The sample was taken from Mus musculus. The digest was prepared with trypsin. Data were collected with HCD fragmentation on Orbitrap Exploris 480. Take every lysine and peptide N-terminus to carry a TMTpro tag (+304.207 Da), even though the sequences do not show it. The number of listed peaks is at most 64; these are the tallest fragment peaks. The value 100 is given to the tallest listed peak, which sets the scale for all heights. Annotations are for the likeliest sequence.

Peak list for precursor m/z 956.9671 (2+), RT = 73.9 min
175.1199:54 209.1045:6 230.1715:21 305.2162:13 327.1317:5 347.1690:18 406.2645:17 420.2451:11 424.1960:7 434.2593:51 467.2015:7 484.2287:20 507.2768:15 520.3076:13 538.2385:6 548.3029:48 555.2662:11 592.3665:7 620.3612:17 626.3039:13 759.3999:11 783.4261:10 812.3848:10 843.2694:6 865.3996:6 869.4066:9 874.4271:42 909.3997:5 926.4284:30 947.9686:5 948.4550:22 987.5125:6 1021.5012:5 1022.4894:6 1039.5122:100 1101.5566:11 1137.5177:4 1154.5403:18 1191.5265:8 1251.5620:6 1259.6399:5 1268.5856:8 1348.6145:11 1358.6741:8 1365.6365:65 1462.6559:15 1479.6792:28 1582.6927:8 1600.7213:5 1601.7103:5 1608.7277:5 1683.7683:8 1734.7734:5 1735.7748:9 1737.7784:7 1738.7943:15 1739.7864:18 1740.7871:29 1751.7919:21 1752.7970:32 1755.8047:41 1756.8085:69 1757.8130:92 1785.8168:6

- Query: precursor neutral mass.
  1911.920 Da, the result of (m/z minus 1.00728) times 2.

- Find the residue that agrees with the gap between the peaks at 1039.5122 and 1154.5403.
  For a gap of 115.0281, the match is aspartate (D), with residue mass 115.0269.

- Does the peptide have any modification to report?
  Modifications to report: none.

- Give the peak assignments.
  y1 = 175.1199, y3 = 347.1690, y4 = 484.2287, y5 = 555.2662, y6 = 626.3039, y7 = 812.3848, y8 = 869.4066, y9 = 926.4284, y10 = 1039.5122, y11 = 1154.5403, y12 = 1268.5856, y13 = 1365.6365, y14 = 1479.6792, b1 = 434.2593, b2 = 548.3029, b4 = 759.3999, b5 = 874.4271, b6 = 987.5125, b8 = 1101.5566, b10 = 1358.6741, y4-NH3 = 467.2015, y5-NH3 = 538.2385, y9-NH3 = 909.3997, y10-H2O = 1021.5012, y10-NH3 = 1022.4894, y11-NH3 = 1137.5177, y12-NH3 = 1251.5620, y13-NH3 = 1348.6145, y14-NH3 = 1462.6559, a1 = 406.2645, a2 = 520.3076, parent-H2O²⁺ = 947.9686, parent-NH3²⁺ = 948.4550, internal AH = 209.1045, internal PND = 327.1317, whole tag = 305.2162

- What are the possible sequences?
  ENPNDLGGWAAHGDR [99%]

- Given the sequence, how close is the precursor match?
  By calculation the m/z is 956.9647, which means an error of +2.5 ppm.

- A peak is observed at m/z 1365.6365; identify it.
  Assignment for m/z 1365.6365: y13, i.e. the last 13 residues (PNDLGGWAAHGDR), charge 1+.